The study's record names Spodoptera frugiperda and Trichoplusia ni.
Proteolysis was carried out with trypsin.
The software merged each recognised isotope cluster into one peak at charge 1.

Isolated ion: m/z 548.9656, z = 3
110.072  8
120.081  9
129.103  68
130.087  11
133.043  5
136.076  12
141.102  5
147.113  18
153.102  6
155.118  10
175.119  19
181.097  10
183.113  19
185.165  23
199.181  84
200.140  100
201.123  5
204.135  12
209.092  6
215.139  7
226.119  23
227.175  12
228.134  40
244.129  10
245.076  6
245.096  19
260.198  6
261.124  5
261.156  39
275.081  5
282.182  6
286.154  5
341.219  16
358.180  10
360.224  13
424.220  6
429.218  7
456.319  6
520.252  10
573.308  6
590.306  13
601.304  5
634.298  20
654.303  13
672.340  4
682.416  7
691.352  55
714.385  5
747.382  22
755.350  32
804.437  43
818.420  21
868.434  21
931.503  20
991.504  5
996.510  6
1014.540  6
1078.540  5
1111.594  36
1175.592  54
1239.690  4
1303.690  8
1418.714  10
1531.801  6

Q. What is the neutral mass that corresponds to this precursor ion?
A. Taking the proton mass 1.00728 off the m/z and then multiplying by 3 gives 1643.875 Da.

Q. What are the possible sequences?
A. LIDKPM(+15.99)LALNC(+57.02)VGGK (99%)

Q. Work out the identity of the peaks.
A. 129.103 [y1-H2O]; 130.087 [y1-NH3]; 133.043 [immonium C(cam)]; 147.113 [y1]; 199.181 [a2]; 204.135 [y2]; 227.175 [b2]; 244.129 [y3-NH3]; 261.156 [y3]; 358.180 [int(PM(+15.99)L)]; 360.224 [y4]; 429.218 [int(PM(+15.99)LA)]; 520.252 [y5]; 634.298 [y6]; 714.385 [b6]; 747.382 [y7]; 818.420 [y8]; 931.503 [y9]; 1014.540 [y10-CH4SO]; 1078.540 [y10]; 1111.594 [y11-CH4SO]; 1175.592 [y11]; 1239.690 [y12-CH4SO]; 1303.690 [y12]; 1418.714 [y13]; 1531.801 [y14]

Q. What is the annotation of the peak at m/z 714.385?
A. m/z 714.385 is labelled b6, which refers to the first 6 residues (LIDKPM), charge 1+.